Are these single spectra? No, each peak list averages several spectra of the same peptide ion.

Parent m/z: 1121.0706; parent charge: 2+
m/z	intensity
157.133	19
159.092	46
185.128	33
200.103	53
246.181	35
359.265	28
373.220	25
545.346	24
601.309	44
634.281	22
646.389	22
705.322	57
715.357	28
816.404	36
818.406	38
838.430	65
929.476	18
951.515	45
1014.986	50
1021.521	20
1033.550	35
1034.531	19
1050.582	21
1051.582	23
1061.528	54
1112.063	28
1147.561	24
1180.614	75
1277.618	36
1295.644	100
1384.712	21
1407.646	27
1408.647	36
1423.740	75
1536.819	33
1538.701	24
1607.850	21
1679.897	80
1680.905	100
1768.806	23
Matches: {"AQFTDAAIKN[+0.9840]FGSGWTWLVK": 0.99}
Chemical formula: C106H153N25O29
Theoretical neutral mass: 2240.1266 Da
Cleavages seen: 11 of 19
From protein: Superoxide dismutase [Fe] (sodB, P0AGD3)
Organism: Escherichia coli
Fragment assignments:
157.133	19	int. AI-CO
159.092	46	immonium W
185.128	33	int. AI
200.103	53	b2+
246.181	35	y2+
359.265	28	y3+
373.220	25	unassigned
545.346	24	y4+
601.309	44	unassigned
634.281	22	b6+
646.389	22	y5+
705.322	57	b7+
715.357	28	unassigned
816.404	36	unassigned
818.406	38	b8+
838.430	65	unassigned
929.476	18	b9-NH3+
951.515	45	unassigned
1014.986	50	unassigned
1021.521	20	y18++
1033.550	35	y9+
1034.531	19	unassigned
1050.582	21	unassigned
1051.582	23	unassigned
1061.528	54	b10+
1112.063	28	prec-H2O++
1147.561	24	unassigned
1180.614	75	y10+
1277.618	36	y11-H2O+
1295.644	100	y11+
1384.712	21	unassigned
1407.646	27	unassigned
1408.647	36	unassigned
1423.740	75	y12+
1536.819	33	y13+
1538.701	24	unassigned
1607.850	21	y14+
1679.897	80	unassigned
1680.905	100	unassigned
1768.806	23	unassigned

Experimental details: Material from Escherichia coli was analysed. Spectra were acquired by HCD fragmentation.